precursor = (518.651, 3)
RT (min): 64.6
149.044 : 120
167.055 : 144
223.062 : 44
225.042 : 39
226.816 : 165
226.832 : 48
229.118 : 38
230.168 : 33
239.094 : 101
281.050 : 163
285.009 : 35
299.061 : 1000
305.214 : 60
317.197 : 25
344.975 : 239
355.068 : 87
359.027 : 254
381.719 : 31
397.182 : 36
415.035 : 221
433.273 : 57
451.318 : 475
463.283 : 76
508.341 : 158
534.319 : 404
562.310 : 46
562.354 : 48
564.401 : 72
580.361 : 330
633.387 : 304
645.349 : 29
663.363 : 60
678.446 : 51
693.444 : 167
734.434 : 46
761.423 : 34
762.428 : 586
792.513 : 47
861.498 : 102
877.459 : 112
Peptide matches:
1. (tmtpro)-SAAVEVLEK(tmtpro) (99%)
Molecular formula: C57[13C]14H122N12[15N]4O21 | Calculated mass: 1552.9322 Da | Backbone bonds with an ion: 7 of 8 | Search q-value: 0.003 | Protein match: HEAT repeat domain-containing protein (Bd2686, Q6MJT2) | Residues: 136-144 | Species: Bdellovibrio bacteriovorus | Neutral mass: 1552.931 Da
Labelled peaks:
229.118 int(VE)
305.214 whole tag
451.318 y1
463.283 b2
534.319 b3
562.354 y2-H2O
580.361 y2
633.387 b4
693.444 y3
734.434 a5
762.428 b5
792.513 y4
861.498 b6

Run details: Species: Bdellovibrio bacteriovorus HD100. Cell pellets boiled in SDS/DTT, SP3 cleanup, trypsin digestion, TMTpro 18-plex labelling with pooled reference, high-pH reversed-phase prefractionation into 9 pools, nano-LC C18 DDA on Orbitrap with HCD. Proteins were digested with trypsin. The data come from Orbitrap Fusion Lumos.